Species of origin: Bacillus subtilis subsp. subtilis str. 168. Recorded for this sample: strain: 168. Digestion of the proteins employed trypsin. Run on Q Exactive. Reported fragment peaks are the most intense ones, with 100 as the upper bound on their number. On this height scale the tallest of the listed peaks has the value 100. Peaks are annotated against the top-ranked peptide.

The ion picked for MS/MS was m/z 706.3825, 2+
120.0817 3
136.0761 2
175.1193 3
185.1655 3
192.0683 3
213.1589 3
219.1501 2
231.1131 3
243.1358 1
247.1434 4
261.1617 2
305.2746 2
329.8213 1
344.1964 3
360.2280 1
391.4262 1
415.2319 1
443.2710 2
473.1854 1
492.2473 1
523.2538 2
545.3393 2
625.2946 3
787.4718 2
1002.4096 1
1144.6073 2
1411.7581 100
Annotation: 175.1193 y1, 545.3393 y5, 787.4718 y7, 1144.6073 y10, 625.2946 b5, 344.1964 y3-NH3, 492.2473 b4-H2O, 1411.7581 precursor
Candidate sequences:
1. [Gln->pyro-Glu]-QRLEDIEALSVR: high
PTMs: cyclisation to pyroglutamate on the N-terminus
Precursor error: +2.7 ppm
Bonds covered: 4 of 11
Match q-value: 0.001
Protein: Putative sigma L-dependent transcriptional regulator YqiR (yqiR, P54529)
Precursor neutral mass: 1410.750 Da